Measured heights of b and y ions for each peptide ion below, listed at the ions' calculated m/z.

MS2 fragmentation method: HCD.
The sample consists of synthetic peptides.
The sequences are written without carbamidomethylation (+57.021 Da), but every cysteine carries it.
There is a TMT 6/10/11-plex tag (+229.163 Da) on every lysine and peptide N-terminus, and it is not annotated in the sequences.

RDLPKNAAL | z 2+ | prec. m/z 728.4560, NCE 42
132.102 (3.0) "y1"
203.139 (3.0) "y2"
386.271 (63.0) "b1"
501.298 (100.0) "b2"
534.850 (24.0) "b5 2+"
591.872 (73.0) "b6 2+"
614.382 (28.0) "b3"
627.390 (42.0) "b7 2+"
662.909 (24.0) "b8 2+"
711.435 (26.0) "b4"
745.477 (8.0) "y5"
842.530 (61.0) "y6"
955.614 (27.0) "y7"
1070.641 (17.0) "y8"

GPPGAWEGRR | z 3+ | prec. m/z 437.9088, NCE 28
175.119 (64.0) "y1"
194.624 (100.0) "y3 2+"
259.146 (13.0) "y4 2+"
287.192 (35.0) "b1"
352.185 (52.0) "y5 2+"
384.244 (17.0) "b2"
387.704 (18.0) "y6 2+"
388.242 (28.0) "y3"
464.741 (6.0) "y8 2+"
513.267 (22.0) "y9 2+"
517.284 (27.0) "y4"
538.319 (67.0) "b4"
569.304 (59.0) "b9 2+"
609.356 (99.0) "b5"
703.363 (8.0) "y5"
795.435 (12.0) "b6"
924.478 (16.0) "b7"

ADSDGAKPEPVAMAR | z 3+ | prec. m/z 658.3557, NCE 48
175.119 (100.0) "y1"
246.156 (13.0) "y2"
301.207 (33.0) "b1"
377.197 (12.0) "y3"
416.234 (73.0) "b2"
448.234 (21.0) "y4"
503.266 (19.0) "b3"
547.302 (6.0) "y5"
552.308 (62.0) "b7 2+"
600.835 (5.0) "b8 2+"
618.293 (71.0) "b4"
644.355 (94.0) "y6"
665.356 (31.0) "b9 2+"
675.315 (32.0) "b5"
678.387 (5.0) "y11 2+"
713.883 (9.0) "b10 2+"
746.352 (31.0) "b6"
773.397 (5.0) "y7"
779.416 (4.0) "y13 2+"
870.450 (46.0) "y8"
1200.662 (9.0) "b8"

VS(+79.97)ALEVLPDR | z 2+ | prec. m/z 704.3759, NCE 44
175.119 (100.0) "y1"
329.239 (41.0) "b1"
387.199 (23.0) "y3"
500.283 (12.0) "y4"
599.351 (17.0) "y5"
680.358 (4.0) "b4"
728.394 (5.0) "y6"
809.401 (4.0) "b5"
841.478 (6.0) "y7"
912.515 (4.0) "y8"

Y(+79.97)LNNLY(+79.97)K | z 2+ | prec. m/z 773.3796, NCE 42
376.276 (73.0) "y1"
473.200 (100.0) "b1"
586.284 (22.0) "b2"
619.305 (29.0) "y2"
700.327 (32.0) "b3"
732.389 (15.0) "y3"
814.370 (40.0) "b4"
846.432 (10.0) "y4"
927.454 (16.0) "b5"
960.475 (8.0) "y5"
1073.559 (7.0) "y6"
1170.484 (3.0) "b6"

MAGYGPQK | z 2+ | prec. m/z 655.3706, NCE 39
329.708 (2.0) "y4 2+"
361.211 (100.0) "b1"
376.276 (75.0) "y1"
432.248 (60.0) "b2"
489.269 (70.0) "b3"
504.334 (7.0) "y2"
601.387 (65.0) "y3"
652.333 (55.0) "b4"
658.409 (92.0) "y4"
709.354 (46.0) "b5"
806.407 (2.0) "b6"
821.472 (22.0) "y5"
878.493 (41.0) "y6"
934.465 (16.0) "b7"
949.530 (48.0) "y7"